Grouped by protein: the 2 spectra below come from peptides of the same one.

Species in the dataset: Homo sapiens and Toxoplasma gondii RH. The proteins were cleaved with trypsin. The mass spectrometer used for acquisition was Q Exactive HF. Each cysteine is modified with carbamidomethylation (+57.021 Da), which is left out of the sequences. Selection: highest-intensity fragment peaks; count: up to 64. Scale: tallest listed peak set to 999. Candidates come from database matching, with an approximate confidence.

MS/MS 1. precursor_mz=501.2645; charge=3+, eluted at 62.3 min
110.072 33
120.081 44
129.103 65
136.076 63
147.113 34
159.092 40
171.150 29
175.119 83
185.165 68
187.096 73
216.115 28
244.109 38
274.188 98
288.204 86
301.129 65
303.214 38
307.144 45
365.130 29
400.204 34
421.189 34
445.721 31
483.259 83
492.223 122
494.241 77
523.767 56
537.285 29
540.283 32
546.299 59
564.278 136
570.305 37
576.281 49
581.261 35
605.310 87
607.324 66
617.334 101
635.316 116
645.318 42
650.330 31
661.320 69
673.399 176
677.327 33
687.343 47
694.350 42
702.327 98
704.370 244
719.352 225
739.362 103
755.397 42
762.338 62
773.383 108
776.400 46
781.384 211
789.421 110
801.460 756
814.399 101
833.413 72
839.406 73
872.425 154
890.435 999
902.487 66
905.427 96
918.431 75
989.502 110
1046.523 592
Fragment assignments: {"y8": 890.435, "y10": 1046.523, "y6": 704.370, "y8-H2O": 872.425, "y9": 989.502, "y5": 617.334, "y7": 833.413, "a2": 185.165, "int GWG": 301.129, "y1-H2O": 129.103, "y4": 546.299, "y10++": 523.767, "y6-NH3": 687.343, "y12++": 645.318, "immonium W": 159.092, "y2": 303.214, "y1": 147.113, "y8++": 445.721}
Sequence: LVGWGVGESAQDRK
Reliability: 99%
Alternatives: none in contention

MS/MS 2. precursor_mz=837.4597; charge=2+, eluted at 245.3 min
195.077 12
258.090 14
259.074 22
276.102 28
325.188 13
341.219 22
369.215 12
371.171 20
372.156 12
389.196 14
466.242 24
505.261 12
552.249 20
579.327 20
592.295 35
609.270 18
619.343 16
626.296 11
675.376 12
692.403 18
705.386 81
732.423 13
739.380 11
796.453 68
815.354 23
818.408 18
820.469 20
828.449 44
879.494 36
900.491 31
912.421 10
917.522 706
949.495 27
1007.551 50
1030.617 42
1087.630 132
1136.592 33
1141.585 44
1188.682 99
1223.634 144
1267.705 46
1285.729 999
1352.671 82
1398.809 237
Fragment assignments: {"y12": 1285.729, "y8": 917.522, "y13": 1398.809, "y10": 1087.630, "y11": 1188.682, "parent-H2O++": 828.449, "y8-NH3": 900.491, "b2": 276.102, "y4": 466.242, "b2-NH3": 259.074, "y5": 579.327, "b3-H2O": 371.171, "y7": 820.469, "b2-H2O": 258.090, "b3-CH4SO": 325.188, "b3-NH3": 372.156, "int LPTG": 369.215, "b7-H2O": 739.380, "b6-H2O": 626.296}
Sequence: QM[Oxidation]LPTGIPQLLGFSR
Reliability: 99%
Alternatives: none in contention

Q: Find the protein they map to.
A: Dihydropteroate synthase (BN1205_074700, B6KBG5, Toxoplasma gondii).

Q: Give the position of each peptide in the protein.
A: QMLPTGIPQLLGFSR (645-659), LVGWGVGESAQDRK (662-675).

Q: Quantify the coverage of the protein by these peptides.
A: 29 of 748 amino acid residues (4%).